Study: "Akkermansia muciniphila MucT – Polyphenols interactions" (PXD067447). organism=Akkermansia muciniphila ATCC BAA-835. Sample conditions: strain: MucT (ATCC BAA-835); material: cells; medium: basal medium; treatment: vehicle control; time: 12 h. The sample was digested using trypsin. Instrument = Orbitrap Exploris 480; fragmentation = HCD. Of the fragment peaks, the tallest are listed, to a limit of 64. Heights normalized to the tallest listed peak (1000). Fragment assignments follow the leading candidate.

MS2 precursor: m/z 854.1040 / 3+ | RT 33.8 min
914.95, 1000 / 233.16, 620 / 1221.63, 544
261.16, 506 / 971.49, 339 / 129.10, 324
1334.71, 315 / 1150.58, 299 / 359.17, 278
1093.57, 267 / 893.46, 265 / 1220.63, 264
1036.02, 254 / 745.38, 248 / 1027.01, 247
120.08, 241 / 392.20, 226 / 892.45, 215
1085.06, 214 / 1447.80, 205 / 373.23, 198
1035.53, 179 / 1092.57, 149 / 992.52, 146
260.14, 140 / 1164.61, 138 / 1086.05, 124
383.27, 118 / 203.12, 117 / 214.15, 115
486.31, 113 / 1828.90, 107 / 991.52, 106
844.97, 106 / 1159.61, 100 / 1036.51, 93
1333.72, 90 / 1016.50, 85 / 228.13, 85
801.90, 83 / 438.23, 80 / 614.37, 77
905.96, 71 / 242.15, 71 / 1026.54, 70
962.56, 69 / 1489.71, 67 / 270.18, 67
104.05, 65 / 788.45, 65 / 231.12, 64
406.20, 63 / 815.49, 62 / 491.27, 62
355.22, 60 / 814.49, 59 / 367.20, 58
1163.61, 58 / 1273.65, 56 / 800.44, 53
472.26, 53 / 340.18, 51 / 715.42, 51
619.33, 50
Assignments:
mz,ion
104.05,M immonium
120.08,F immonium
129.10,y1-18
203.12,int. MV-28
214.15,int. QL-28
228.13,int. VQ
231.12,int. MV
233.16,a2
242.15,int. QL
261.16,b2
340.18,int. LPE
359.17,int. MVQ
367.20,y3
392.20,b3
438.23,y4
472.26,int. IMVQ
491.27,b4
619.33,b5
800.44,y7
801.90,y14^2
905.96,y16-18^2
914.95,y16^2
971.49,y17^2
1016.50,y9
1027.01,y18-17^2
1035.53,y18^2
1036.02,y18^2 13C
1085.06,y19^2
1150.58,y20^2
1273.65,y11
1489.71,y13
1828.90,y16
Proposed sequence: FIMVQLPELTDEKSEAYKAGYK [confident, 99%]
Molecular formula: C117H182N26O36S
Error: -1.1 ppm
Species: Akkermansia muciniphila
Observed mass: 2559.290 Da
Likely interfering peptide: MKLLGATVFPIESGSR (2+, m/z 853.46): b2 260.14, b3 373.23, y4 406.20, b4 486.31, b6 614.37, b7 715.42, y8 892.45, y9 991.52, y10 1092.57, y11 1163.61, y12 1220.63, y13 1333.72